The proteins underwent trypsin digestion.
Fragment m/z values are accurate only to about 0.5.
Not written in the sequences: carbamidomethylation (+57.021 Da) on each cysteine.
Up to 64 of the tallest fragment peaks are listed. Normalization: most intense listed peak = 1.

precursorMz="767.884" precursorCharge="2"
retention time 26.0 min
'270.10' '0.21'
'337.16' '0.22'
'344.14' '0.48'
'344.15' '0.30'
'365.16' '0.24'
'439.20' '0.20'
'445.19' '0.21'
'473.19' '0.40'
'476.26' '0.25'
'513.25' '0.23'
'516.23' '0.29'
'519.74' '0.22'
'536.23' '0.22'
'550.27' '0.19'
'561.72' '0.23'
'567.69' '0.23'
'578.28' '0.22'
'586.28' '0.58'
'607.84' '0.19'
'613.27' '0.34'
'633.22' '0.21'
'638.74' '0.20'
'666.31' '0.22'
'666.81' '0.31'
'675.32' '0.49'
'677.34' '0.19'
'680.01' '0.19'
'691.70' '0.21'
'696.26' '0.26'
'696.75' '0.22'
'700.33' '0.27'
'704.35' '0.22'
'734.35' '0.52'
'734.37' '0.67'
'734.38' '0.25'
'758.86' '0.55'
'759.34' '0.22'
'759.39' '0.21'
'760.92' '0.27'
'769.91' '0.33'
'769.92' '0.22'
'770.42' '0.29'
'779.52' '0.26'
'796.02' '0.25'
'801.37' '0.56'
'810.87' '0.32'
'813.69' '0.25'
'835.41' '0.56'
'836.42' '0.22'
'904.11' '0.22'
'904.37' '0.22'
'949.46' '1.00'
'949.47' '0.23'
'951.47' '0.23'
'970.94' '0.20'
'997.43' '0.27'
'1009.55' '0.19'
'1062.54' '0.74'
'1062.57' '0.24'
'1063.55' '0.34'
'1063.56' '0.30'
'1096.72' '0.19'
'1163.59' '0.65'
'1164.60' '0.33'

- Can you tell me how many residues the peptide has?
  15 residues long.

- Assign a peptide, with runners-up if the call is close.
  GGAWTLNTGNSTTVR
Est. probability: 99%

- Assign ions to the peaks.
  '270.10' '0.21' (unknown)
'337.16' '0.22' (unknown)
'344.14' '0.48' (a4)
'344.15' '0.30' (unknown)
'365.16' '0.24' (unknown)
'439.20' '0.20' (unknown)
'445.19' '0.21' (a5)
'473.19' '0.40' (b5)
'476.26' '0.25' (y4)
'513.25' '0.23' (unknown)
'516.23' '0.29' (unknown)
'519.74' '0.22' (unknown)
'536.23' '0.22' (unknown)
'550.27' '0.19' (unknown)
'561.72' '0.23' (unknown)
'567.69' '0.23' (unknown)
'578.28' '0.22' (unknown)
'586.28' '0.58' (b6)
'607.84' '0.19' (unknown)
'613.27' '0.34' (unknown)
'633.22' '0.21' (unknown)
'638.74' '0.20' (unknown)
'666.31' '0.22' (unknown)
'666.81' '0.31' (unknown)
'675.32' '0.49' (y12^2)
'677.34' '0.19' (y6)
'680.01' '0.19' (unknown)
'691.70' '0.21' (unknown)
'696.26' '0.26' (unknown)
'696.75' '0.22' (unknown)
'700.33' '0.27' (b7)
'704.35' '0.22' (unknown)
'734.35' '0.52' (unknown)
'734.37' '0.67' (y7)
'734.38' '0.25' (unknown)
'758.86' '0.55' (precursor-H2O^2)
'759.34' '0.22' (unknown)
'759.39' '0.21' (unknown)
'760.92' '0.27' (unknown)
'769.91' '0.33' (unknown)
'769.92' '0.22' (unknown)
'770.42' '0.29' (unknown)
'779.52' '0.26' (unknown)
'796.02' '0.25' (unknown)
'801.37' '0.56' (b8)
'810.87' '0.32' (unknown)
'813.69' '0.25' (unknown)
'835.41' '0.56' (y8)
'836.42' '0.22' (y8 isotope)
'904.11' '0.22' (unknown)
'904.37' '0.22' (unknown)
'949.46' '1.00' (y9)
'949.47' '0.23' (unknown)
'951.47' '0.23' (unknown)
'970.94' '0.20' (unknown)
'997.43' '0.27' (unknown)
'1009.55' '0.19' (unknown)
'1062.54' '0.74' (y10)
'1062.57' '0.24' (unknown)
'1063.55' '0.34' (unknown)
'1063.56' '0.30' (unknown)
'1096.72' '0.19' (unknown)
'1163.59' '0.65' (y11)
'1164.60' '0.33' (y11 isotope)

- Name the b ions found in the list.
  b5, b6, b7 and b8.

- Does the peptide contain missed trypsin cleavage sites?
  Missed sites: 0.

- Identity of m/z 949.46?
  Ion: y9. m/z: 949.46. Corresponds to the last 9 residues (NTGNSTTVR), charge 1+.

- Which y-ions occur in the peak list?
  y4, y6, y7, y8, y9, y10, y11 and y12.